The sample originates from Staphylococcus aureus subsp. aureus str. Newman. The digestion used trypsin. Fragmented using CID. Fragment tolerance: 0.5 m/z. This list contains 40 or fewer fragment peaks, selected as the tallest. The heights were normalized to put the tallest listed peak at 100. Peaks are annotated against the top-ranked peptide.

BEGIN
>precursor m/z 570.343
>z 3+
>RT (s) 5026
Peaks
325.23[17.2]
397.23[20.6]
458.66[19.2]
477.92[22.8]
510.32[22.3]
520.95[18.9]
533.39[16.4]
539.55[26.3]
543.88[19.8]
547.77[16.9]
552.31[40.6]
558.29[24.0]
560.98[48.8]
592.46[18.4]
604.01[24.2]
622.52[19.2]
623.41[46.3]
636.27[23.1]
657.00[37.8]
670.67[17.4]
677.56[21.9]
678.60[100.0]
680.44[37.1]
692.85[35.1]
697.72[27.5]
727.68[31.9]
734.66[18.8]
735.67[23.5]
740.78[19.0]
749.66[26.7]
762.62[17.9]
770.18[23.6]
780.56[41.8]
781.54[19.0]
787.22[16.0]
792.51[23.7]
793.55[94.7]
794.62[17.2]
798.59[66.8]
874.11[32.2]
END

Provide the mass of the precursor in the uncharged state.
Subtract 1.00728 from the m/z and multiply the result by 3: 1708.007 Da.

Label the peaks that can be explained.
* 325.23 = y3
* 780.56 = y7
* 543.88 = y10^2
* 657.00 = y12^2
* 397.23 = b3
* 510.32 = b4
* 623.41 = b5
* 680.44 = b6
* 793.55 = b7
* 692.85 = b12^2
* 749.66 = b13^2
* 520.95 = b9-18^2
* 781.54 = y7 M+1
* 794.62 = b7 M+1

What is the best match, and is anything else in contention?
- R(+10.01)DDLLGLK(+8.01)ENVIIGK(+8.01): 99%

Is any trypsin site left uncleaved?
There are none.

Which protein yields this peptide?
DNA-directed RNA polymerase subunit beta' (rpoC, P60284), residues 1159 to 1173.

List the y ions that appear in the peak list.
y3, y7, y10 and y12.

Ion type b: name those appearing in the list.
b3, b4, b5, b6, b7, b12 and b13.